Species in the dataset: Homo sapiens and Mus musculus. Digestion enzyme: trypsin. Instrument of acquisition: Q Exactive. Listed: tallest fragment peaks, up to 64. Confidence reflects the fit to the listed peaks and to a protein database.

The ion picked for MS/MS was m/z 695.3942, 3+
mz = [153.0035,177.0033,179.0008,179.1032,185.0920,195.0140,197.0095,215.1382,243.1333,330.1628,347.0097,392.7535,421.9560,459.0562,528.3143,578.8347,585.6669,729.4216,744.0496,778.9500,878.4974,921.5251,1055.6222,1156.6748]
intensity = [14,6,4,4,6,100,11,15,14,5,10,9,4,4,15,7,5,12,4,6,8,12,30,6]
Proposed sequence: LESPTVSTLTPSSPGKLLTR
Reliability: very likely, 90%
Modified residues: none
Calculated monoisotopic mass: 2083.1525 Da
Share of listed intensity explained: 46%
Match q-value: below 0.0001
Source protein: Pyrroline-5-carboxylate reductase 2 (PYCR2, Q96C36)
Observed mass: 2083.161 Da
Order not fixed by the main ion series: L1-E2, P4-T5, S7-L9, P11-S13, P14-R20
Fragment annotation:
y7++ 392.7535
y10 1055.6222
y10++ 528.3143
y11 1156.6748
y11++ 578.8347
y14++ 729.4216
y15++ 778.9500
y17+++ 585.6669
y18++ 921.5251
b2 243.1333
b3 330.1628
a2 215.1382
int SP 185.0920